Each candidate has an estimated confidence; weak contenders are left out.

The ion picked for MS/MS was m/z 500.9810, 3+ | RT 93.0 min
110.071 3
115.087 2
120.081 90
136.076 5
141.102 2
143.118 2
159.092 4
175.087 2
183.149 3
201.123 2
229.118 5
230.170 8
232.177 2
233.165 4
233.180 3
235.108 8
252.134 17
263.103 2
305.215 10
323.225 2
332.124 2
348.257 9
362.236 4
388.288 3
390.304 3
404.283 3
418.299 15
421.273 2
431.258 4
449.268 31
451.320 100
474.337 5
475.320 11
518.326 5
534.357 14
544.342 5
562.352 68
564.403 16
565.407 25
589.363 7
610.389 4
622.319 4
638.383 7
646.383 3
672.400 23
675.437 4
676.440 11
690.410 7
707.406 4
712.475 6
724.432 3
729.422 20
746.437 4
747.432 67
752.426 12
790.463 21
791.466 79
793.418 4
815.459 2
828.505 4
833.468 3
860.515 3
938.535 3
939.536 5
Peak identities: 451.320 -> y1 +K(+304.21), 564.403 -> y2 +L, 362.236 -> b1 +(+304.21)-G, 449.268 -> b2 +S, 562.352 -> b3 +L, 675.437 -> b4 +L, 790.463 -> b5 +D, 518.326 -> y6-17^2+, 431.258 -> b2-18, 544.342 -> b3-18, 421.273 -> a2, 534.357 -> a3, 201.123 -> internal SL, 229.118 -> internal LD, 235.108 -> internal DF-28, 263.103 -> internal DF, 120.081 -> immonium F, 305.215 -> tag ion
Best candidate: (+304.21)-GSLLDFLK(+304.21)
Estimated confidence: secure
Calculated monoisotopic mass: 1499.9209 Da
Explained intensity: 48%
Cleavages seen: 7 of 7
Measured neutral mass: 1499.921 Da
Residues the ladder does not order: none

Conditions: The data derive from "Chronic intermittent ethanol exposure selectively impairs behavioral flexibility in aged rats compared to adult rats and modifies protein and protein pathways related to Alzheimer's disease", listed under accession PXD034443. The origin of the sample is Rattus norvegicus. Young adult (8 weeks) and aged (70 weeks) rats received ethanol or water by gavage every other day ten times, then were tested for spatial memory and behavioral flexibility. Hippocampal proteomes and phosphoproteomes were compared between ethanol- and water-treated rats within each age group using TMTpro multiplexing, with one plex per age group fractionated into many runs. The sample: material: hippocampus; time: young adult (8 weeks old at start); tmt mix: ethanol gavage and water gavage rats; fraction: 21. The protein sample was treated with trypsin for digestion. Spectra from Q Exactive HF.